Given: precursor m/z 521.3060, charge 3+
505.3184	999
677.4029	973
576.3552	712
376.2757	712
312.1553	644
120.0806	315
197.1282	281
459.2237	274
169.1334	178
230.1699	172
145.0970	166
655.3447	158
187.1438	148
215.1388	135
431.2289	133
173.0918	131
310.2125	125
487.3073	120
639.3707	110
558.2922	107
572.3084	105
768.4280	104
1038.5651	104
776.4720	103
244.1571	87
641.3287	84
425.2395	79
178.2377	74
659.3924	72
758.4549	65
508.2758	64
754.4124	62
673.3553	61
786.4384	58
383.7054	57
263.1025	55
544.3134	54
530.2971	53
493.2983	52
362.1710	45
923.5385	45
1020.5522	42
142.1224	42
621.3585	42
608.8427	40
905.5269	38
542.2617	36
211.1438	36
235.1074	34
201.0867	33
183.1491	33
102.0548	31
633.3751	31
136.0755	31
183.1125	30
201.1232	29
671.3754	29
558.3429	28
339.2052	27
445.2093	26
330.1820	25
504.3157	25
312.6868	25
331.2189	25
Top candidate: ITLPVDFVTAEK(tmt)
Conf.: 99%
Modified residues: a TMT 6/10/11-plex tag on K12
Intensity explained: 84%
Backbone bonds with an ion: 8 of 11
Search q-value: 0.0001
Species: Felis catus
Stretches of unproven order: I1-T2, L3-V5
What each peak is: 102.0548 imm. E | 120.0806 imm. F | 145.0970 internal TA-CO | 173.0918 internal TA | 183.1125 internal VT-H2O | 183.1491 internal LP-CO | 187.1438 a2 | 197.1282 b2-H2O | 201.0867 internal AE | 201.1232 internal VT | 211.1438 internal LP | 215.1388 b2 | 230.1699 whole tag | 235.1074 internal DF-CO | 244.1571 y2-H2O 2+ | 263.1025 internal DF | 310.2125 b3-H2O | 312.1553 internal PVD | 339.2052 y4 2+ | 362.1710 internal VDF | 376.2757 y1 | 425.2395 internal LPVD | 459.2237 internal PVDF | 487.3073 y2-H2O | 505.3184 y2 | 558.2922 internal PVDFV | 558.3429 y3-H2O | 576.3552 y3 | 608.8427 y9-H2O 2+ | 621.3585 b6-H2O | 639.3707 b6 | 659.3924 y4-H2O | 677.4029 y4 | 758.4549 y5-H2O | 768.4280 b7-H2O | 776.4720 y5 | 786.4384 b7 | 905.5269 y6-H2O | 923.5385 y6 | 1020.5522 y7-H2O | 1038.5651 y7

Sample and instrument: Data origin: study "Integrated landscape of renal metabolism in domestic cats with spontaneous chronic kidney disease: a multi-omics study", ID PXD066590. Derived from Felis catus. Experimental condition: material: kidney medulla. Proteins were cut into peptides with trypsin. MS instrument: Orbitrap Fusion Lumos.